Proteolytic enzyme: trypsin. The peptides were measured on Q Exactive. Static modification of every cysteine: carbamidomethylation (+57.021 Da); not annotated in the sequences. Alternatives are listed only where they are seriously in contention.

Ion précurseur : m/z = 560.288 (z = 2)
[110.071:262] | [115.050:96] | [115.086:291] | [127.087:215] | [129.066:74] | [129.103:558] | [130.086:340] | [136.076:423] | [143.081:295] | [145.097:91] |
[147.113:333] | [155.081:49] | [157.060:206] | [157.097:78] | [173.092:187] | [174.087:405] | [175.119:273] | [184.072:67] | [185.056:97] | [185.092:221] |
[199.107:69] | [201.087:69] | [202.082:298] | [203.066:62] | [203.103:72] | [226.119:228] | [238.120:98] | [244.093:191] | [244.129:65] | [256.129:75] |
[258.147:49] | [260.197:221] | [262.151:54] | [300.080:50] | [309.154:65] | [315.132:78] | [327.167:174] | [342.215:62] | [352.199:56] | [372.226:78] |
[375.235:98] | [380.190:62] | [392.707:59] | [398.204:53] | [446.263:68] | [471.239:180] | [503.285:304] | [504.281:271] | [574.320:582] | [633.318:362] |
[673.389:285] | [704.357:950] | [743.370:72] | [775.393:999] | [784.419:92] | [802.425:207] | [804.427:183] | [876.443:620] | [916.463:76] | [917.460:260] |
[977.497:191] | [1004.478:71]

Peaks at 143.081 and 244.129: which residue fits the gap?
Subtraction gives 101.048, which matches the residue mass of threonine (T) (101.048).

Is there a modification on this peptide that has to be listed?
No.

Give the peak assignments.
175.119 -> y1 +R, 262.151 -> y2 +S, 375.235 -> y3 +I, 504.281 -> y4 +E, 633.318 -> y5 +E, 704.357 -> y6 +A, 775.393 -> y7 +A, 876.443 -> y8 +T, 977.497 -> y9 +T, 143.081 -> b2 +AA, 244.129 -> b3 +T, 226.119 -> b3-H2O, 327.167 -> b4-H2O, 398.204 -> b5-H2O, 115.086 -> a2

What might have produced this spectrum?
AATTAAEEISR
Posterior probability: 99%

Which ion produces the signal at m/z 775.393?
The ion observed at m/z 775.393 is y7. It represents the last 7 residues (AAEEISR), charge 1+.

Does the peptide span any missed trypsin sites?
No missed sites.